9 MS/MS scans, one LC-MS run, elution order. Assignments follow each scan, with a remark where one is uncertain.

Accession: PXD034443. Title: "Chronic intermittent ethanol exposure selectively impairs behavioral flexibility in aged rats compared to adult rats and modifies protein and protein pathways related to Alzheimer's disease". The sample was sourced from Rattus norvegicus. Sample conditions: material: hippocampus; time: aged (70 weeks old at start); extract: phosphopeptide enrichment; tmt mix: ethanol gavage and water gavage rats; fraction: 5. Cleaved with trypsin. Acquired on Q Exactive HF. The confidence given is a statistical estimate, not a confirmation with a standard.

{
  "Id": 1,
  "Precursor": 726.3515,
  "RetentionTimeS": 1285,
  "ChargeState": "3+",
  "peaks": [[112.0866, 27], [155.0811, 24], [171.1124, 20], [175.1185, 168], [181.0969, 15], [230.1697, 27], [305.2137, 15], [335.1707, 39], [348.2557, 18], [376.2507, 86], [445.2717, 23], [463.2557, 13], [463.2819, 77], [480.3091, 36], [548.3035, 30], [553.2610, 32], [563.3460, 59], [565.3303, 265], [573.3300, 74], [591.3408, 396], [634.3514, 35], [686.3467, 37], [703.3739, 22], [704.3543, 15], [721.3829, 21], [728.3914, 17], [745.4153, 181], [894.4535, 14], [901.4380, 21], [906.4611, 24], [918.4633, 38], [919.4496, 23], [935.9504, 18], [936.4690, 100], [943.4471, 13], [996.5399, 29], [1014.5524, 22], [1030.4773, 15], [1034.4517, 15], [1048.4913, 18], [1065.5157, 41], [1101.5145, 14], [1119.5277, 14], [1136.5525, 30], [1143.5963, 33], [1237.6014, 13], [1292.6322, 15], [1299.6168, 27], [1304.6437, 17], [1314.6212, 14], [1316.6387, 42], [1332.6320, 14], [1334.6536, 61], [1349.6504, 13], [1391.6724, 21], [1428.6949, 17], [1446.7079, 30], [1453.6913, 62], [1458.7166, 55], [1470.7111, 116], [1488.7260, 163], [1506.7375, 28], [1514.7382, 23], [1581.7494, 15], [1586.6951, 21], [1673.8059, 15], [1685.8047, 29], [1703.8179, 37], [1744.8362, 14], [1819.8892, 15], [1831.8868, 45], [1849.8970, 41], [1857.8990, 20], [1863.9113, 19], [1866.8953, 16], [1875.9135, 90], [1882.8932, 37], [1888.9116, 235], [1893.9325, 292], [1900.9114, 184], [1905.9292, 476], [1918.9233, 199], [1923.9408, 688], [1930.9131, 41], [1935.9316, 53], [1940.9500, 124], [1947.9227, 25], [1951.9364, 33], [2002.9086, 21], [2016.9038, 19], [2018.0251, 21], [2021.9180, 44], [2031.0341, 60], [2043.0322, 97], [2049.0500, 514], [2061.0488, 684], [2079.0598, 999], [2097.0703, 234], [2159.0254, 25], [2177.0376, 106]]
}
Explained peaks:
175.1185  y1 +R
565.3303  y4 +PHR
1034.4517  y8
1586.6951  y14
376.2507  b1 +[TMTpro]-A
463.2819  b2 +S
591.3408  b3 +Q
745.4153  b5 +PG
1014.5524  b8 +PTA
1143.5963  b9 +E
2002.9086  b16
548.3035  y4-NH3
634.3514  y5-H3PO4
721.3829  y6-H3PO4
936.4690  y8-H3PO4
1065.5157  y9-H3PO4
1136.5525  y10-H3PO4
1237.6014  y11-H3PO4
1334.6536  y12-H3PO4
1391.6724  y13-H3PO4
1488.7260  y14-H3PO4
1703.8179  y16-H3PO4
445.2717  b2-H2O
573.3300  b3-H2O
728.3914  b5-NH3
996.5399  b8-H2O
1428.6949  b12-NH3
1514.7382  b13-H3PO4
348.2557  a1
563.3460  a3
2177.0376  precursor
553.2610  int(PGPTAE)
112.0866  Imm-R-NH3
305.2137  tag ion
Match: [TMTpro]-ASQPGPTAESQSS[Phospho]PHRR, very likely, 85%; else [TMTpro]-ASQPGPTAESQS[Phospho]SPHRR, long shot, 10%
Positional isomers that this scan does not fully resolve.

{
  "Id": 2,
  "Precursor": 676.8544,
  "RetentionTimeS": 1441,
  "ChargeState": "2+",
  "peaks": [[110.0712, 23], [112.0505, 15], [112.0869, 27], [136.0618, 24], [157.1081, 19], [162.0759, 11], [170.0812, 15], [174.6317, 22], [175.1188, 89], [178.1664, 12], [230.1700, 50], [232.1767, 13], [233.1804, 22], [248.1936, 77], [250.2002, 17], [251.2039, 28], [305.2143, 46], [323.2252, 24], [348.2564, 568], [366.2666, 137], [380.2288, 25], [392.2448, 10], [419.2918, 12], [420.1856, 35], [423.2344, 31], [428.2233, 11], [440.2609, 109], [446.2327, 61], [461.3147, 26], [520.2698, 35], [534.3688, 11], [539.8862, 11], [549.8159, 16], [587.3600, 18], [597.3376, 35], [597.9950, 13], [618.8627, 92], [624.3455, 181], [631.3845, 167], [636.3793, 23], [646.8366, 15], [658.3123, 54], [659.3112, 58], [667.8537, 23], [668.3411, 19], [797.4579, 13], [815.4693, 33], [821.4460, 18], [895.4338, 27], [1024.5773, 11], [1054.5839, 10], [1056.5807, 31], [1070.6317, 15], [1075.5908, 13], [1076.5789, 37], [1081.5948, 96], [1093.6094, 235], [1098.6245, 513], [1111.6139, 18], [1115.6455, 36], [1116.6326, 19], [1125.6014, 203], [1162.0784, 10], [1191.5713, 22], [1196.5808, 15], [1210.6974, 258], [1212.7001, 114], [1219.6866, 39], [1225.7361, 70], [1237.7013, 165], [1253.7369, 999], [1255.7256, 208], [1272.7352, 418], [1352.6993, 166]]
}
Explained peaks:
175.1188  y1 +R
440.2609  y4 +PPA
624.3455  y6 +PS
461.3147  b1 +[TMTpro]-R
157.1081  y1-H2O
423.2344  y4-NH3
631.3845  b3-H3PO4
815.4693  b5-H3PO4
895.4338  b5-H2O
534.3688  a2
667.8537  precursor-H2O++
668.3411  precursor-NH3++
1352.6993  precursor
112.0869  Imm-R-NH3
305.2143  tag ion
Match: [TMTpro]-RTS[Phospho]PSPPAR, likely, 80%; else [TMTpro]-RT[Phospho]SPSPPAR, long shot, 10%
Positional isomers that this scan does not fully resolve.

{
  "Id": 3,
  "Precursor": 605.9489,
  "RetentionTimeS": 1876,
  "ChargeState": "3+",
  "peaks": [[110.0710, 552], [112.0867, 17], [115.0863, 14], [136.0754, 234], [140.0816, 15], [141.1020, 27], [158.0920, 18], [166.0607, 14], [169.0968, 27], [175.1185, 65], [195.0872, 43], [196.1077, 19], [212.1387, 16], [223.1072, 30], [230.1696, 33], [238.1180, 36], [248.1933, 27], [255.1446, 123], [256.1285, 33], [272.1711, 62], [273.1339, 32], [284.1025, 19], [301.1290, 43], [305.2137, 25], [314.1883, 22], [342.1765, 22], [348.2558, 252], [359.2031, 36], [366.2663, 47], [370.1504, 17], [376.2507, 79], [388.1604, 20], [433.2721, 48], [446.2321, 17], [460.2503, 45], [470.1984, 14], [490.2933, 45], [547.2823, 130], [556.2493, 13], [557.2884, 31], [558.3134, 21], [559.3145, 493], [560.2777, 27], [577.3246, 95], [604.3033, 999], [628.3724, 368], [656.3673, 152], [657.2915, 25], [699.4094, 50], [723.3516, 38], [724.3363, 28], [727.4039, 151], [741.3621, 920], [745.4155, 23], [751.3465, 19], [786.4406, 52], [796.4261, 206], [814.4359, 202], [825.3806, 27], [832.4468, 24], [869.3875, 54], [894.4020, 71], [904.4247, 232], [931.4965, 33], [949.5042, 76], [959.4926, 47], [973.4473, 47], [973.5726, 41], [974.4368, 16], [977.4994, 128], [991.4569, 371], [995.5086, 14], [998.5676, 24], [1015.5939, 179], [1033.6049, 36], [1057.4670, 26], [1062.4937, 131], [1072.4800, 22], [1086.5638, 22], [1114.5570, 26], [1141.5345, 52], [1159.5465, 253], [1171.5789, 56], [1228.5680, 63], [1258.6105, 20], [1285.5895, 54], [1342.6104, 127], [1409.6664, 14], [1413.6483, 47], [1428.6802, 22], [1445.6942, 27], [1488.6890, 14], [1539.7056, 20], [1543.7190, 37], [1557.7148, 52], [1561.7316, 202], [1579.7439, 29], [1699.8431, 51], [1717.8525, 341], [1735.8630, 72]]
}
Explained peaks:
175.1185  y1 +R
272.1711  y2 +P
359.2031  y3 +S
460.2503  y4 +T
547.2823  y5 +S
604.3033  y6 +G
741.3621  y7 +H
904.4247  y8 +Y
991.4569  y9 +S
1062.4937  y10 +A
1159.5465  y11 +P
376.2507  b1 +[TMTpro]-A
433.2721  b2 +G
490.2933  b3 +G
657.2915  b4 +S[Phospho]
825.3806  b6 +PA
158.0920  y1-NH3
255.1446  y2-NH3
342.1765  y3-NH3
723.3516  y7-H2O
724.3363  y7-NH3
973.4473  y9-H2O
974.4368  y9-NH3
1141.5345  y11-H2O
1228.5680  y12-H3PO4
1285.5895  y13-H3PO4
1342.6104  y14-H3PO4
559.3145  b4-H3PO4
656.3673  b5-H3PO4
727.4039  b6-H3PO4
814.4359  b7-H3PO4
894.4020  b7-H2O
977.4994  b8-H3PO4
1057.4670  b8-H2O
1114.5570  b9-H3PO4
1171.5789  b10-H3PO4
1258.6105  b11-H3PO4
348.2558  a1
141.1020  int(PA-CO)
169.0968  int(PA)
195.0872  int(HG)
238.1180  int(PAS-H2O)
256.1285  int(PAS)
273.1339  int(YH-CO)
301.1290  int(YH)
370.1504  int(SYH-H2O)
388.1604  int(SYH)
556.2493  int(PASYH)
110.0710  Imm-H
112.0867  Imm-R-NH3
136.0754  Imm-Y
305.2137  tag ion
Match: [TMTpro]-AGGS[Phospho]PASYHGSTSPR, near certain, 99%

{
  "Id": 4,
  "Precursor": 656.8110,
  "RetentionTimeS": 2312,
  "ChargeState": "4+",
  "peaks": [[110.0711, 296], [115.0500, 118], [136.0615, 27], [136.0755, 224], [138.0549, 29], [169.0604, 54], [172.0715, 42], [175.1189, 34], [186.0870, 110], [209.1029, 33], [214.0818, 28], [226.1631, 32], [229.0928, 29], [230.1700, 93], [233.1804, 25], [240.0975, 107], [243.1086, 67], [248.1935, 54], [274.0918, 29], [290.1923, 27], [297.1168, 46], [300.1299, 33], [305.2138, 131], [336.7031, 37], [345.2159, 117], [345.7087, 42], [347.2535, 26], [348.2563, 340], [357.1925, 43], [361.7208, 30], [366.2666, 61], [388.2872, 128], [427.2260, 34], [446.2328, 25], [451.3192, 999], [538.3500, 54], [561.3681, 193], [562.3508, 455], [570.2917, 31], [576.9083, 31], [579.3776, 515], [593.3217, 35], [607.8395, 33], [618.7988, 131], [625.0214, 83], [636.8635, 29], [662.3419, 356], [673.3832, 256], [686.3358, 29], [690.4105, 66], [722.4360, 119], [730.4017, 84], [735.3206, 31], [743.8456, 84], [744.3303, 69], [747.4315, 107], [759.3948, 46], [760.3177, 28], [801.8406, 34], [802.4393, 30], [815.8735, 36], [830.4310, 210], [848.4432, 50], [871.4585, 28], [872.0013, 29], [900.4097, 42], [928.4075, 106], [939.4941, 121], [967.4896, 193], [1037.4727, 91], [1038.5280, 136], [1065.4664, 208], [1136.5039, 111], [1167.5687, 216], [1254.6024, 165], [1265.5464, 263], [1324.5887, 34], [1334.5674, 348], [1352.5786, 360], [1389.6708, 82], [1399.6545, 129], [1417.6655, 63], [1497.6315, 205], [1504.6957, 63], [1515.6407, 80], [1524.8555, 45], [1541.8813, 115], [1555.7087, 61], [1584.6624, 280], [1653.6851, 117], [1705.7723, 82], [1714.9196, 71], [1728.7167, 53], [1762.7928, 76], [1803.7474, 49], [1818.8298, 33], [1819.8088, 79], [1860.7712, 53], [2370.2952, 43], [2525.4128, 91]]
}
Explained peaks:
451.3192  y1 +K[TMTpro]
226.1631  y1++
579.3776  y2 +Q
290.1923  y2++
593.3217  b4
760.3177  b5 +S[Phospho]
928.4075  b7 +PA
1065.4664  b8 +H
1136.5039  b9 +A
1265.5464  b10 +E
1352.5786  b11 +S
1515.6407  b12 +Y
801.8406  b13++ +S
1803.7474  b16 +SGG
1860.7712  b17 +G
561.3681  y2-H2O
562.3508  y2-NH3
690.4105  y3-NH3
345.7087  y3-NH3++
747.4315  y4-NH3
662.3419  b5-H3PO4
759.3948  b6-H3PO4
830.4310  b7-H3PO4
967.4896  b8-H3PO4
1038.5280  b9-H3PO4
1167.5687  b10-H3PO4
1254.6024  b11-H3PO4
1334.5674  b11-H2O
1417.6655  b12-H3PO4
1497.6315  b12-H2O
1504.6957  b13-H3PO4
1584.6624  b13-H2O
1728.7167  b15-H2O
1705.7723  b16-H3PO4
1762.7928  b17-H3PO4
1819.8088  b18-H3PO4
900.4097  a7
1037.4727  a8
1324.5887  a11
115.0500  int(GG)
172.0715  int(GGG)
186.0870  int(GQ)
209.1029  int(AH)
229.0928  int(GGGG)
243.1086  int(GGQ)
300.1299  int(GGGQ)
110.0711  Imm-H
136.0755  Imm-Y
305.2138  tag ion
Match: [TMTpro]-GSSGS[Phospho]PAHAESYSSGGGGQQK[TMTpro], near certain, 98%

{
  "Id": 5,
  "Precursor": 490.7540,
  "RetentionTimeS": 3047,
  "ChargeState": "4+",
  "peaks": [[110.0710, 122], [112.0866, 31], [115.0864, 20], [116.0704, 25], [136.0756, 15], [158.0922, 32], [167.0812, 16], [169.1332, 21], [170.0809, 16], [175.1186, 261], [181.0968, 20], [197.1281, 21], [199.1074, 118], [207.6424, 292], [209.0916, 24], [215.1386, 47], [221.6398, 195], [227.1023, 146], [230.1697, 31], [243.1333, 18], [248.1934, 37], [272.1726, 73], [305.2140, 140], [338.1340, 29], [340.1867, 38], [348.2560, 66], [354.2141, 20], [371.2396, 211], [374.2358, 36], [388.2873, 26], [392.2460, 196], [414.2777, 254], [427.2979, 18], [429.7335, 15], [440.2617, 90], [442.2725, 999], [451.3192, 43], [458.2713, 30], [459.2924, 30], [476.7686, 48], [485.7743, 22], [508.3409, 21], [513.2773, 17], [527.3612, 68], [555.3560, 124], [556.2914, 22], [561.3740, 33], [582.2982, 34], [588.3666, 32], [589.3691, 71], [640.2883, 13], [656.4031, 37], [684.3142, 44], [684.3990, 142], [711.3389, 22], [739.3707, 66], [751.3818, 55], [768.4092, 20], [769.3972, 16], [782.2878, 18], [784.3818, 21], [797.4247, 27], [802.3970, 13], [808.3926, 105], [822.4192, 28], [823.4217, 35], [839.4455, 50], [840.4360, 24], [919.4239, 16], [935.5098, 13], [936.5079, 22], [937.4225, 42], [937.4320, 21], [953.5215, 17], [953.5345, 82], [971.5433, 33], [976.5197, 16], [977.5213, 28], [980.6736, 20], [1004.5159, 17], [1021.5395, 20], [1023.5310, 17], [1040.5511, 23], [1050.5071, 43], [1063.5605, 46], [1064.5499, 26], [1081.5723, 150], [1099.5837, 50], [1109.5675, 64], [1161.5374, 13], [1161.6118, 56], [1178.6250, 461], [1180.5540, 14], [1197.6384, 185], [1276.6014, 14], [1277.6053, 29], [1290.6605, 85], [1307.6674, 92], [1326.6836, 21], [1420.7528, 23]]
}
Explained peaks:
175.1186  y1 +R
371.2396  y3 +PV
937.4225  y8
1050.5071  y9 +L
1276.6014  y11 +PE
442.2725  b1 +[TMTpro]-H
221.6398  b1++
555.3560  b2 +I
684.3990  b3 +E
158.0922  y1-NH3
354.2141  y3-NH3
440.2617  y4-H3PO4
768.4092  y7-H3PO4
839.4455  y8-H3PO4
476.7686  y9-H3PO4++
1081.5723  y10-H3PO4
1161.5374  y10-H2O
1178.6250  y11-H3PO4
1307.6674  y12-H3PO4
1420.7528  y13-H3PO4
414.2777  a1
527.3612  a2
656.4031  a3
169.1332  int(PV-CO)
197.1281  int(PV)
199.1074  int(EP-CO)
209.0916  int(EP-H2O)
215.1386  int(IE-CO)
227.1023  int(EP)
243.1333  int(IE)
340.1867  int(IEP)
110.0710  Imm-H
112.0866  Imm-R-NH3
305.2140  tag ion
Match: [TMTpro]-HIEPELAGRDS[Phospho]PVR, near certain, 99%

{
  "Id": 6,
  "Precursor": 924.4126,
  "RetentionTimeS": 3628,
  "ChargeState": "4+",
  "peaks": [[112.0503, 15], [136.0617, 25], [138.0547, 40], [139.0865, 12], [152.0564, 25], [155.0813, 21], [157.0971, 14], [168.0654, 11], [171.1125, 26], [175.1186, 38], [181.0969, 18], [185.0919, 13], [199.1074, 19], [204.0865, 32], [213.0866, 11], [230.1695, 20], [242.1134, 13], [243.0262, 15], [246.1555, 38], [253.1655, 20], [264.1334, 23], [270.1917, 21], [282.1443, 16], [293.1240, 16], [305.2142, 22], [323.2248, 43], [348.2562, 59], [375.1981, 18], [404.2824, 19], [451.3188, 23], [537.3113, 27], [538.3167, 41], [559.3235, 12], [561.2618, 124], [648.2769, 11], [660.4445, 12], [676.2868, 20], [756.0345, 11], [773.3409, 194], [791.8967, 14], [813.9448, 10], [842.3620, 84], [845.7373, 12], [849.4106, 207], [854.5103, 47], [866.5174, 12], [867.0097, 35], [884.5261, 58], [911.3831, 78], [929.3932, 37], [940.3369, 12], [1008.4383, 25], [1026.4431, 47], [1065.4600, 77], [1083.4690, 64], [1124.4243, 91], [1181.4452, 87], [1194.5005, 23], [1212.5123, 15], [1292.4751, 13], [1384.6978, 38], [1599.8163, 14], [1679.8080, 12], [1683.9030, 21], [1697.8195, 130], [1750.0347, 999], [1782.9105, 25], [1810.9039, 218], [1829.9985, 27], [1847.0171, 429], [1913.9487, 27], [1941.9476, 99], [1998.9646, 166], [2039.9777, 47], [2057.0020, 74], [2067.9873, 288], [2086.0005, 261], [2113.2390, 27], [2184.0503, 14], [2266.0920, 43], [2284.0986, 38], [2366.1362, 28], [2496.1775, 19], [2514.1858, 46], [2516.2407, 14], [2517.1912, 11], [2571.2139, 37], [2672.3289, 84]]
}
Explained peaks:
175.1186  y1 +R
246.1555  y2 +A
375.1981  y3 +E
561.2618  y5 +GE
676.2868  y6 +D
773.3409  y7 +P
940.3369  y8 +S[Phospho]
1124.4243  y10 +PS
1181.4452  y11 +G
1384.6978  b9
791.8967  b11++ +PT
1697.8195  b12 +D
849.4106  b12++
1810.9039  b13 +L
1941.9476  b14 +M
1998.9646  b15 +G
2086.0005  b16 +S
2284.0986  b18 +PT
2514.1858  b20 +TE
2571.2139  b21 +G
842.3620  y8-H3PO4
929.3932  y9-H3PO4
1026.4431  y10-H3PO4
1083.4690  y11-H3PO4
1212.5123  y12-H3PO4
1292.4751  y12-H2O
1679.8080  b12-H2O
2067.9873  b16-H2O
2266.0920  b18-H2O
2496.1775  b20-H2O
1782.9105  a13
1913.9487  a14
155.0813  int(GP)
157.0971  int(SP-CO)
171.1125  int(PT-CO)
181.0969  int(PT-H2O)
185.0919  int(SP)
199.1074  int(PT)
213.0866  int(PD)
242.1134  int(GSP)
305.2142  tag ion
Match: [TMTpro]-LRPC[Carbamidomethyl]AHDTEPTDLMGSPTTEGPSS[Phospho]PDGEEAR, near certain, 98%

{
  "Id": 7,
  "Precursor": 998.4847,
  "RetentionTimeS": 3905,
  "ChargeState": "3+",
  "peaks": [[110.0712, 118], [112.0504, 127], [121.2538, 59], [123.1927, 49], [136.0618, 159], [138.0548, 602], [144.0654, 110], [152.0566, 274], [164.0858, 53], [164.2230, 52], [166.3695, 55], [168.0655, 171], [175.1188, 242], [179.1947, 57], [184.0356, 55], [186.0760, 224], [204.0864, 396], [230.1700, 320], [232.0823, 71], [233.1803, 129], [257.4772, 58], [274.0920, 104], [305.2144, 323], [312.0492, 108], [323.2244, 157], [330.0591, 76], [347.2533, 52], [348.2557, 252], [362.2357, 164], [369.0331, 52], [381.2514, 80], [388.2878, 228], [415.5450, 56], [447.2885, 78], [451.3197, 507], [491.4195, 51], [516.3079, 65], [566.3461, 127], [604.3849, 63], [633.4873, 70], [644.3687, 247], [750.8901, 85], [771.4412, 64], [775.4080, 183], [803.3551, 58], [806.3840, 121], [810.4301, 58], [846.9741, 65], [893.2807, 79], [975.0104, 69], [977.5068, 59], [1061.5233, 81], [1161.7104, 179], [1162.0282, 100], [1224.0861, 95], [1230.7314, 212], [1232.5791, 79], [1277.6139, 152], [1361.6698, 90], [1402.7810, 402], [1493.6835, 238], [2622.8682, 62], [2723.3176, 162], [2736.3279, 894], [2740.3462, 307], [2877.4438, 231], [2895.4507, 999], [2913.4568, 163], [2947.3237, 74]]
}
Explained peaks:
451.3197  y1 +K[TMTpro]
566.3461  y2 +D
1161.7104  y4 +YK[TMTpro]
750.8901  y7++ +GDS[Phospho]
362.2357  b1 +[TMTpro]-G
516.3079  b3 +PG
644.3687  b4 +Q
775.4080  b5 +M
977.5068  b7 +TT
1277.6139  b10 +NAD
1493.6835  b12 +TD
1230.7314  y5-H3PO4
1402.7810  y7-H3PO4
305.2144  tag ion
Match: [TMTpro]-GPGQMTTNADTDGDS[Phospho]YK[TMTpro]DK[TMTpro], near certain, 99%

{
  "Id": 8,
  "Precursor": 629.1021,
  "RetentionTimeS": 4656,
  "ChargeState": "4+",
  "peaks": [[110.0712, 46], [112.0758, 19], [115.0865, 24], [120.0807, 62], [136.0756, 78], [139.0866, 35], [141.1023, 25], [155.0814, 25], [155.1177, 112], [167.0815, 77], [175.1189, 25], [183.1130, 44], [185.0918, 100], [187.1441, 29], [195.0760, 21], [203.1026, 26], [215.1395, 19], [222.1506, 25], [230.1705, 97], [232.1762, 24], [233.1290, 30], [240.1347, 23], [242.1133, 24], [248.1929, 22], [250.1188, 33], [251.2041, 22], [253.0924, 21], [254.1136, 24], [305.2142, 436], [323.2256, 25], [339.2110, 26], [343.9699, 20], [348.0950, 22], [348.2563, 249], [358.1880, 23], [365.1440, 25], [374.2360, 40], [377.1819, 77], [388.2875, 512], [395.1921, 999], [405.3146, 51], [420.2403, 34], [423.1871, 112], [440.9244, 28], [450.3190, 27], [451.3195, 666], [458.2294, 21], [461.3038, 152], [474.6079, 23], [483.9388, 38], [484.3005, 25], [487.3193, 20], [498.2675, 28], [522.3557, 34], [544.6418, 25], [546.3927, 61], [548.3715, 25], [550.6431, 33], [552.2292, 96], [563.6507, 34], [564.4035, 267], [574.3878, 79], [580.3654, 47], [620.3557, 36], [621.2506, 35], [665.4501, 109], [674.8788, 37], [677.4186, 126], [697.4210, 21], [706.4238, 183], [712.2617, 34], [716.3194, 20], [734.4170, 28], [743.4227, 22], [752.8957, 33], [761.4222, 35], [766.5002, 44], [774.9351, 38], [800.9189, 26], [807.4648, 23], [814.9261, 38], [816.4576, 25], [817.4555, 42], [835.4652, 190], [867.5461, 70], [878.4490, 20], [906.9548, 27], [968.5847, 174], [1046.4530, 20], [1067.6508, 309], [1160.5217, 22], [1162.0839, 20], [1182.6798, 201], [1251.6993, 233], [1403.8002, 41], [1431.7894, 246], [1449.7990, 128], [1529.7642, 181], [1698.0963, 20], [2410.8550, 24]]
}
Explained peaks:
451.3195  y1 +K[TMTpro]
564.4035  y2 +L
665.4501  y3 +T
766.5002  y4 +T
867.5461  y5 +T
968.5847  b3 +[TMTpro]-AC[Carbamidomethyl]K[TMTpro]
1067.6508  b4 +V
1182.6798  b5 +D
546.3927  y2-H2O
1251.6993  b6-H3PO4
674.8788  b7-H3PO4++
1449.7990  b8-H3PO4
1529.7642  b8-H2O
774.9351  b9-H3PO4++
814.9261  b9-H2O++
348.2563  a1
305.2142  tag ion
Match: [TMTpro]-AC[Carbamidomethyl]K[TMTpro]VDS[Phospho]PTVTTTLK[TMTpro], likely, 80%; else [TMTpro]-AC[Carbamidomethyl]K[TMTpro]VDSPT[Phospho]VTTTLK[TMTpro], long shot, 20%
Positional isomers that this scan does not fully resolve.

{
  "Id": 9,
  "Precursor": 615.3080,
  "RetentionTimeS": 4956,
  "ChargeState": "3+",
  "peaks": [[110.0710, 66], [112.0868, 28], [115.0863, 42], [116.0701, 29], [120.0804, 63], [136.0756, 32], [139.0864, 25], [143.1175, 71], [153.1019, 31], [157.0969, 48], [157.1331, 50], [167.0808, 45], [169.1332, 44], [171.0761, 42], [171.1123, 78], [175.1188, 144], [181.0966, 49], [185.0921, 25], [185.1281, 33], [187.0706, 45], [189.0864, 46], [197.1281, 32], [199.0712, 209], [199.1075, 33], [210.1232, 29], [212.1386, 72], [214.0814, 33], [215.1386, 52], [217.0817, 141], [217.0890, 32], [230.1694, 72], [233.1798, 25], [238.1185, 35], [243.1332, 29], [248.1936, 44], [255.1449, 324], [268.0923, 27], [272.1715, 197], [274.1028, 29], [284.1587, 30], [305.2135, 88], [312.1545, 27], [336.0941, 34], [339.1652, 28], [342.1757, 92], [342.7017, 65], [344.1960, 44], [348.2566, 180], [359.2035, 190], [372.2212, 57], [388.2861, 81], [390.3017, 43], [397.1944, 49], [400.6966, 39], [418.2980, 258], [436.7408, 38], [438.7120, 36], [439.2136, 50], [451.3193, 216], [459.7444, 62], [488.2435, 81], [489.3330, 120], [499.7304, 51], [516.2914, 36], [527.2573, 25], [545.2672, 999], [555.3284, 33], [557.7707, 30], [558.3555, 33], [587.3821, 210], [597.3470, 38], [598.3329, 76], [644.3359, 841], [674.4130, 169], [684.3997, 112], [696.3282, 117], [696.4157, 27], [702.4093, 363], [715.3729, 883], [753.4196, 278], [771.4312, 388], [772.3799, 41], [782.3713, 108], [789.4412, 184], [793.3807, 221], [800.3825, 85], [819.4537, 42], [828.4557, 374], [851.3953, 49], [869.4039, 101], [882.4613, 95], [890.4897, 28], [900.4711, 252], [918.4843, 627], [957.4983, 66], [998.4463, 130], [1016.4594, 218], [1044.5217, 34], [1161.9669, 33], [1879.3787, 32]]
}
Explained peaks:
175.1188  y1 +R
272.1715  y2 +P
359.2035  y3 +S
488.2435  y4 +E
545.2672  y5 +G
644.3359  y6 +V
715.3729  y7 +A
828.4557  y8 +L
957.4983  y9 +E
1044.5217  y10 +S
418.2980  b1 +[TMTpro]-L
489.3330  b2 +A
800.3825  b5 +S[Phospho]GS
1016.4594  b7 +SE
255.1449  y2-NH3
342.1757  y3-NH3
527.2573  y5-H2O
557.7707  y11-NH3++
558.3555  b3-H3PO4
702.4093  b5-H3PO4
782.3713  b5-H2O
789.4412  b6-H3PO4
869.4039  b6-H2O
918.4843  b7-H3PO4
998.4463  b7-H2O
390.3017  a1
143.1175  int(AV-CO)
157.0969  int(VG)
157.1331  int(LA-CO)
167.0808  int(SP-H2O)
171.1123  int(AV)
185.0921  int(SP)
185.1281  int(LA)
187.0706  int(GE)
189.0864  int(SE-CO)
199.0712  int(SE-H2O)
215.1386  int(EL-CO)
217.0817  int(SE)
243.1332  int(EL)
274.1028  int(GES)
112.0868  Imm-R-NH3
305.2135  tag ion
Match: [TMTpro]-LAS[Phospho]GSSELAVGESPR, very likely, 95%